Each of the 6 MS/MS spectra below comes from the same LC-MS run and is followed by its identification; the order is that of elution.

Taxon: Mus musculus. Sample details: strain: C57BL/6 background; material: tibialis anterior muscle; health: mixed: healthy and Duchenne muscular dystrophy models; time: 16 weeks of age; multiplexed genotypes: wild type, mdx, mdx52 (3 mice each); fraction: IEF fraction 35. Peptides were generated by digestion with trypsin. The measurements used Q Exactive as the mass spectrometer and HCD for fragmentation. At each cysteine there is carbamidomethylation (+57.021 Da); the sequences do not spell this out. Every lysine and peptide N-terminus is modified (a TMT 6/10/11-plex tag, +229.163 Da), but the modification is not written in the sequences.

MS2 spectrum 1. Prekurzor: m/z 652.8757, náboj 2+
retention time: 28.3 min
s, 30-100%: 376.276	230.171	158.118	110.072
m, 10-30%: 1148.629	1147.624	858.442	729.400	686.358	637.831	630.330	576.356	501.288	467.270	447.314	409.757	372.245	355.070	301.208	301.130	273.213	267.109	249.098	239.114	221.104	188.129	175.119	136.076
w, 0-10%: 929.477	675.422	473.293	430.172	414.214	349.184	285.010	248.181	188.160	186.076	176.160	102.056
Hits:
1. AAEEVEAK (very strong)
Chemical formula: C51[13C]8H99N11[15N]2O19
Theoretical neutral mass: 1303.7389 Da
Precursor error: -1.6 ppm
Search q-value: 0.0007
Source protein: MICOS complex subunit Mic19 (Chchd3, Q9CRB9)
Neutral mass: 1303.737 Da
Order not shown by the fragments: none
Identified fragments:
102.056 → imm E
230.171 → cleaved tag
273.213 → a1
301.208 → b1
372.245 → b2
376.276 → y1
447.314 → y2
473.293 → a3
501.288 → b3
576.356 → y3
630.330 → b4
675.422 → y4
729.400 → b5
858.442 → b6
929.477 → b7

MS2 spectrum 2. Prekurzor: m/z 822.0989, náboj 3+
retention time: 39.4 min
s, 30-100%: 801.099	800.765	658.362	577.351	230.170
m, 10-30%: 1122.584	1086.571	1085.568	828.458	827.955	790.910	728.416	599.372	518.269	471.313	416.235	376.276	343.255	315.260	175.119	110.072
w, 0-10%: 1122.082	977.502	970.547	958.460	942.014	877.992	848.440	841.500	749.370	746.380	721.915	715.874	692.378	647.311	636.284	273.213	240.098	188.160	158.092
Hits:
1. LQQELEDKM[Oxidation]EVEQQSR (very strong)
Chemical formula: C97[13C]8H176N26[15N]2O37S
Theoretical neutral mass: 2463.2681 Da
Precursor error: +2.7 ppm
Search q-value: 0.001
Source protein: Unconventional myosin-XVIIIa (Myo18a, Q9JMH9)
Neutral mass: 2463.275 Da
Order not shown by the fragments: M9-E10, Q13-S15
Identified fragments:
158.092 → y1-NH3
175.119 → y1
230.170 → cleaved tag
315.260 → a1
343.255 → b1
471.313 → b2
518.269 → y4
599.372 → b3
647.311 → y5
721.915 → b8++
728.416 → b4
746.380 → y6
749.370 → internal-EDKM[Oxidation]
800.765 → p-CH4SO+++
801.099 → p-CH4SO+++ iso1
841.500 → b5
958.460 → y8-CH4SO
970.547 → b6
1085.568 → b7
1086.571 → b7 iso1

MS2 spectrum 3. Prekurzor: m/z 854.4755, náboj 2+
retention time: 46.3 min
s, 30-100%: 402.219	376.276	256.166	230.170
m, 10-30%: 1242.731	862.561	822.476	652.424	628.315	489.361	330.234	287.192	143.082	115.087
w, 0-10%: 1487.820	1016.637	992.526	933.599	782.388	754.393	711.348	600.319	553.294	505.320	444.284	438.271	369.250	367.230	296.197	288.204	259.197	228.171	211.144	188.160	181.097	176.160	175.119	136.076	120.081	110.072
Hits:
1. GDPEM[Oxidation]APLYLK (very strong)
Chemical formula: C72[13C]8H128N14[15N]2O22S
Theoretical neutral mass: 1706.9319 Da
Precursor error: +2.7 ppm
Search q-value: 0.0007
Source protein: E3 ubiquitin-protein ligase HECTD1 (Hectd1, Q69ZR2)
Neutral mass: 1706.936 Da
Order not shown by the fragments: P3-E4, P7-L8
Identified fragments:
136.076 → imm Y
211.144 → internal-PL
230.170 → cleaved tag
259.197 → a1
287.192 → b1
376.276 → y1
402.219 → b2
489.361 → y2
600.319 → a4
628.315 → b4
652.424 → y3
711.348 → b5-CH4SO
782.388 → b6-CH4SO
822.476 → p-CH4SO++
862.561 → y5
933.599 → y6
992.526 → b8-CH4SO
1016.637 → y7-CH4SO
1242.731 → y9-CH4SO

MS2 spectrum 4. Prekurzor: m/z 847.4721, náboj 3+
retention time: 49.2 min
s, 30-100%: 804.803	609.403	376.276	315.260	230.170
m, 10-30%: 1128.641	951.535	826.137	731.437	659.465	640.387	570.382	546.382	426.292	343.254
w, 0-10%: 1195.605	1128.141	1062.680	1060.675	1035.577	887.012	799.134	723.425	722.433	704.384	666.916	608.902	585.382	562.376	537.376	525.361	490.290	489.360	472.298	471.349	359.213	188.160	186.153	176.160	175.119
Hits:
1. IM[Oxidation]VDM[Oxidation]LDEDGSGKLGLK (very strong)
Chemical formula: C101[13C]12H193N22[15N]3O35S2
Theoretical neutral mass: 2539.3846 Da
Precursor error: +3.9 ppm
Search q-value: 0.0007
Source protein: Calpain-2 catalytic subunit (Capn2, O08529)
Neutral mass: 2539.394 Da
Order not shown by the fragments: V3-D4, M5-D7, G10-S11, G12-K13
Identified fragments:
230.170 → cleaved tag
315.260 → a1
343.254 → b1
376.276 → y1
426.292 → b2-CH4SO
471.349 → y2-H2O
489.360 → y2
490.290 → b2
525.361 → b3-CH4SO
537.376 → y6++
546.382 → y3
609.403 → y8++
640.387 → b4-CH4SO
659.465 → y4
666.916 → y9++
704.384 → b4
722.433 → y10-H2O++
731.437 → y10++
826.137 → p-CH4SO+++

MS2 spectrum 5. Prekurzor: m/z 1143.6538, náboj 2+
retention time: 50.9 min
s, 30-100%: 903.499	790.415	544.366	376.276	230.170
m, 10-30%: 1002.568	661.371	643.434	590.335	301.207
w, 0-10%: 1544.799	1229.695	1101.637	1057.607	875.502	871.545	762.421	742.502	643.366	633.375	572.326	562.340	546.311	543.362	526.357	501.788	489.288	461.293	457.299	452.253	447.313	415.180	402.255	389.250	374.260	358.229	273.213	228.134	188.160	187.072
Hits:
1. ATSTAELVVQGEEVVPAK (very strong)
Chemical formula: C95[13C]8H174N22[15N]2O33
Theoretical neutral mass: 2285.2884 Da
Precursor error: +2.0 ppm
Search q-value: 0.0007
Source protein: Titin (Ttn, A2ASS6)
Neutral mass: 2285.293 Da
Order not shown by the fragments: G11-E12
Identified fragments:
187.072 → internal-GE
228.134 → internal-VQ
230.170 → cleaved tag
273.213 → a1
301.207 → b1
374.260 → a2
376.276 → y1
402.255 → b2
415.180 → internal-GEEV
447.313 → y2
461.293 → a3
489.288 → b3
526.357 → y3-H2O
544.366 → y3
562.340 → a4
572.326 → b4-H2O
590.335 → b4
633.375 → a5
643.366 → b5-H2O
643.434 → y4
661.371 → b5
742.502 → y5
762.421 → a6
790.415 → b6
871.545 → y6
875.502 → a7
903.499 → b7
1002.568 → b8
1057.607 → y8
1101.637 → b9
1229.695 → b10
1544.799 → b13

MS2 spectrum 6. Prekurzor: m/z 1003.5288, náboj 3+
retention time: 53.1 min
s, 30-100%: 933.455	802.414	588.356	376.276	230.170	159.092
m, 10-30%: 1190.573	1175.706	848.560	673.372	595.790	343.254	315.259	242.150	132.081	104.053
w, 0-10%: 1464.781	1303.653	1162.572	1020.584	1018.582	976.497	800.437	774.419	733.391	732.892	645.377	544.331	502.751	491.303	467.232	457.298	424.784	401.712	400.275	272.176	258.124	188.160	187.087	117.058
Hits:
1. IGGSEEMAWLQICEPTEKDK (very strong)
Chemical formula: C123[13C]12H217N28[15N]3O41S2
Theoretical neutral mass: 3007.5603 Da
Precursor error: +1.4 ppm
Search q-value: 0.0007
Source protein: Myomesin 2 (Myom2, Q14BI5)
Neutral mass: 3007.565 Da
Order not shown by the fragments: A8-W9, Q11-I12, C13-E14, P15-E17
Identified fragments:
104.053 → imm M
159.092 → imm W
230.170 → cleaved tag
242.150 → internal-LQ
258.124 → internal-AW
315.259 → a1
343.254 → b1
376.276 → y1
400.275 → b2
424.784 → y3++
457.298 → b3
491.303 → y2
544.331 → b4
588.356 → y6++
645.377 → a5
673.372 → b5
732.892 → y8++
733.391 → y8++ iso1
774.419 → a6
800.437 → internal-PTEKD
802.414 → b6
848.560 → y3
933.455 → b7
1162.572 → a9
1175.706 → y6
1190.573 → b9
1303.653 → b10
1464.781 → y8